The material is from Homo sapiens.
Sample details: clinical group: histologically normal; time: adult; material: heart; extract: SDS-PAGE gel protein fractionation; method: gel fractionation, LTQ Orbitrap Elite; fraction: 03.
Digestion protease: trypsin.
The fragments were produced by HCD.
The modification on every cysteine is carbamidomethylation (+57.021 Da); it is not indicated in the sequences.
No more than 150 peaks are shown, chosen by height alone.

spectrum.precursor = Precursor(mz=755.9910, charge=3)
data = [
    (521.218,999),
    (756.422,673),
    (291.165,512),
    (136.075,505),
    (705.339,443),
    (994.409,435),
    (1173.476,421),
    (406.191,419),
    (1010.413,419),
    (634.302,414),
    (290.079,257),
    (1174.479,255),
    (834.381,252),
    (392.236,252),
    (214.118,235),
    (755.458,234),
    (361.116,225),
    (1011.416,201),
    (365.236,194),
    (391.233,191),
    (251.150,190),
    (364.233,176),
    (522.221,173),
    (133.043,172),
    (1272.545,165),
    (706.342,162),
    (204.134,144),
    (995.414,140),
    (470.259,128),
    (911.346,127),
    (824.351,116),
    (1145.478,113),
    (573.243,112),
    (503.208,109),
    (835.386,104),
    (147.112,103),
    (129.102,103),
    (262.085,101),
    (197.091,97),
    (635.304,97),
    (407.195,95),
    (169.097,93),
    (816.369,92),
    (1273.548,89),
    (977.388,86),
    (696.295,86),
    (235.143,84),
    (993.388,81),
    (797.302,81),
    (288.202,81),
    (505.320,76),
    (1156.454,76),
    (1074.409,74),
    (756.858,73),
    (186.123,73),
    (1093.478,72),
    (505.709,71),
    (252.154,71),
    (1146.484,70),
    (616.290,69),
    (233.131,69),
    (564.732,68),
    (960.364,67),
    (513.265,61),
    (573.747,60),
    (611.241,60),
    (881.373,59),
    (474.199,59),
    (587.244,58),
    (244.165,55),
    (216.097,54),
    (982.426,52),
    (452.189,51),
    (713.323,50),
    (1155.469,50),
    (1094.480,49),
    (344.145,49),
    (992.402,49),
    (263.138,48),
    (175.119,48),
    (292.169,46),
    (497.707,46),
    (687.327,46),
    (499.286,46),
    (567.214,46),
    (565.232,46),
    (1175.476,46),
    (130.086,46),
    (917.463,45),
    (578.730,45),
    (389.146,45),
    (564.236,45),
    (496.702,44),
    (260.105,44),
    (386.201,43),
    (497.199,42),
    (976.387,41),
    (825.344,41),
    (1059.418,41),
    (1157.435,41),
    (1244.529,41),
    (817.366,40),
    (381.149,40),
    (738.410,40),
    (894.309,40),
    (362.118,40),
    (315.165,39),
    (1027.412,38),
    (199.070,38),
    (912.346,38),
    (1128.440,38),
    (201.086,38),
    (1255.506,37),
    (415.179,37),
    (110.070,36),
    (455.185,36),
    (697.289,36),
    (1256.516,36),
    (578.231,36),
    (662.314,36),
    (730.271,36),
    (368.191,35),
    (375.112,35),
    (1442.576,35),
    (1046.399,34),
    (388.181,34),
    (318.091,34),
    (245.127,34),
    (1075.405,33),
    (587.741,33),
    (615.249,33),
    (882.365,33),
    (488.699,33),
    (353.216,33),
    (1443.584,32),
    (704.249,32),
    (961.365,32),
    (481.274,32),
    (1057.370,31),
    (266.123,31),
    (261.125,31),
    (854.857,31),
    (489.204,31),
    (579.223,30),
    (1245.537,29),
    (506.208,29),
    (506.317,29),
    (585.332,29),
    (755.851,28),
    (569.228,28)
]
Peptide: VNTEDHQGEYVCEALN[Deamidated]DSGK
Est. probability: 0.99
PTMs: deamidation on N16 | Calculated mass: 2264.9492 Da | Error: +0.9 ppm | From protein: Titin (TTN, Q8WZ42) | Protein positions: 4349-4368 | Taxon: Homo sapiens | Measured neutral mass: 2264.951 Da
Peak assignments: [(521.218, "y5"), (291.165, "y3"), (136.075, "imm. Y"), (705.339, "y7"), (994.409, "y9"), (1173.476, "b10"), (406.191, "y4"), (1010.413, "b9"), (634.302, "y6"), (290.079, "int(CE)"), (1174.479, "b10 13C"), (834.381, "y8"), (214.118, "b2"), (361.116, "int(CEA)"), (1011.416, "b9 13C"), (522.221, "y5 13C"), (133.043, "imm. C(cam)"), (1272.545, "b11"), (706.342, "y7 13C"), (204.134, "y2"), (995.414, "y9 13C"), (824.351, "b7"), (1145.478, "a10"), (503.208, "y5-H2O"), (835.386, "y8 13C"), (147.112, "y1"), (129.102, "y1-H2O"), (262.085, "int(CE-CO)"), (197.091, "b2-NH3"), (635.304, "y6 13C"), (407.195, "y4 13C"), (816.369, "y8-H2O"), (1273.548, "b11 13C"), (977.388, "y9-NH3"), (696.295, "b6"), (235.143, "int(YV-CO)"), (993.388, "b9-NH3"), (1156.454, "b10-NH3"), (186.123, "a2"), (1093.478, "y10"), (505.709, "b9²⁺"), (1146.484, "a10 13C"), (616.290, "y6-H2O"), (881.373, "b8"), (474.199, "int(CEAL)"), (587.244, "b10²⁺"), (216.097, "int(NT)"), (452.189, "int(HQGE)"), (1155.469, "b10-H2O"), (1094.480, "y10 13C"), (344.145, "int(LN[Deamidated]D)"), (992.402, "b9-H2O"), (263.138, "int(YV)"), (292.169, "y3 13C"), (497.707, "y9²⁺"), (687.327, "y7-H2O"), (1175.476, "b10 13C2"), (130.086, "y1-NH3"), (578.730, "b10-NH3²⁺"), (389.146, "int(VCE)"), (496.702, "b9-H2O²⁺"), (260.105, "int(VC)"), (817.366, "y8-H2O 13C"), (381.149, "int(DHQ)"), (362.118, "int(CEA) 13C"), (315.165, "b3"), (201.086, "int(EA)"), (415.179, "int(ALN[Deamidated]D)"), (110.070, "imm. H"), (578.231, "b10-H2O²⁺"), (375.112, "int(N[Deamidated]DSG)"), (388.181, "y4-H2O"), (318.091, "int(N[Deamidated]DS)"), (587.741, "b10²⁺ 13C"), (488.699, "y9-H2O²⁺"), (266.123, "int(HQ)"), (489.204, "y9-H2O²⁺ 13C"), (506.208, "b9²⁺ 13C")]